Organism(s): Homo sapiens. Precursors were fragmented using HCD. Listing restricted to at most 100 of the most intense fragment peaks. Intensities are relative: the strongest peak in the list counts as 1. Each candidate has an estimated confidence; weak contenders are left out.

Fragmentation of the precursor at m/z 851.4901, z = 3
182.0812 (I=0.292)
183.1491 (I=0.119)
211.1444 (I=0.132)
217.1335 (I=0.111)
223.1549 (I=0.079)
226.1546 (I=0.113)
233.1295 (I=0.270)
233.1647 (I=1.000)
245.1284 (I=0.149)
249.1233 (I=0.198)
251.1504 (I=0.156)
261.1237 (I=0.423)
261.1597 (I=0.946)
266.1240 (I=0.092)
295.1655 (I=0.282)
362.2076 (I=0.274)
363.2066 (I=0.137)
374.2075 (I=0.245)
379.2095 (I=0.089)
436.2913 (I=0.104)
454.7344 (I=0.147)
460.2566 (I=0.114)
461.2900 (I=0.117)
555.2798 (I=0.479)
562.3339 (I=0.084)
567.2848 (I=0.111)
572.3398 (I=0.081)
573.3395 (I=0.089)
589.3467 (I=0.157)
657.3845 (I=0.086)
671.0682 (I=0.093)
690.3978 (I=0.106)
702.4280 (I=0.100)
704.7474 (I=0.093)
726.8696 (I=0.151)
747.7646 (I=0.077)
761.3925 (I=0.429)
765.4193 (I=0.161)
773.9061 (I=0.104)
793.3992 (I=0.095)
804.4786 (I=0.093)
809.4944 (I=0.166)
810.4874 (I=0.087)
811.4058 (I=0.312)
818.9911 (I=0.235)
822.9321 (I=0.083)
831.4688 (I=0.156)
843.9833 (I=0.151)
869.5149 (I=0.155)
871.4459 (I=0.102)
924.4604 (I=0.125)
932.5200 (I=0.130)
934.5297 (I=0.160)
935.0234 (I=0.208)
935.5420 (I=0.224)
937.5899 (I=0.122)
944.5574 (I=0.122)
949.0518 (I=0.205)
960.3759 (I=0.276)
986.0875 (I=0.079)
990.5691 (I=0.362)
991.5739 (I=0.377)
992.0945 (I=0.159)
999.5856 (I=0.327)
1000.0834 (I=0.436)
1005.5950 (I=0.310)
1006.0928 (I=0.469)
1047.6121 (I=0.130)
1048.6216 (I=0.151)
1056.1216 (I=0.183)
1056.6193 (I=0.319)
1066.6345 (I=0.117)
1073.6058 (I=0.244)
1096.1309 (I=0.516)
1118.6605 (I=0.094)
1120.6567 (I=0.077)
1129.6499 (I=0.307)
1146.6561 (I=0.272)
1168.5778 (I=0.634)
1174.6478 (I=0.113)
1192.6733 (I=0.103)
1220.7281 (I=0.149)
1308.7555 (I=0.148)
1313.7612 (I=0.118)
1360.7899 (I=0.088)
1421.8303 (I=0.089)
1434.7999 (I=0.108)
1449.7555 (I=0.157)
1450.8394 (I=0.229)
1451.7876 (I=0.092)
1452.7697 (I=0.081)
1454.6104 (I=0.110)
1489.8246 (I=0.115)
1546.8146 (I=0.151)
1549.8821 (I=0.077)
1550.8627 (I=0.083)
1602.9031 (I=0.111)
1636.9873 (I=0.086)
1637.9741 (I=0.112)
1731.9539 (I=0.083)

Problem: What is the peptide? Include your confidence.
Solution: IFTPLLHQIELEKPKPIPYIY
Assignment confidence: 0.99

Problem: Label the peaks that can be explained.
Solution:
- 182.0812: y1
- 233.1647: a2
- 261.1597: b2
- 295.1655: y2
- 362.2076: b3
- 374.2075: int(IPY)
- 379.2095: int(LHQ)
- 436.2913: int(PKPI)
- 461.2900: int(PLLH)
- 555.2798: y4
- 572.3398: b5
- 589.3467: int(PLLHQ)
- 702.4280: int(PLLHQI)
- 765.4193: y6
- 804.4786: b7-H2O
- 990.5691: y8
- 991.5739: y8 iso1
- 999.5856: b17^2
- 1000.0834: b17^2 iso1
- 1047.6121: y17^2
- 1096.1309: y18^2
- 1118.6605: y9
- 1120.6567: b19-H2O^2
- 1129.6499: b19^2
- 1146.6561: y19^2
- 1192.6733: b10
- 1360.7899: y11
- 1434.7999: b12
- 1489.8246: y12
- 1602.9031: y13

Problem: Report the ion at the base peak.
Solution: The ion observed at m/z 233.1647 is a2. It represents the first 2 residues (IF), charge 1+, minus CO.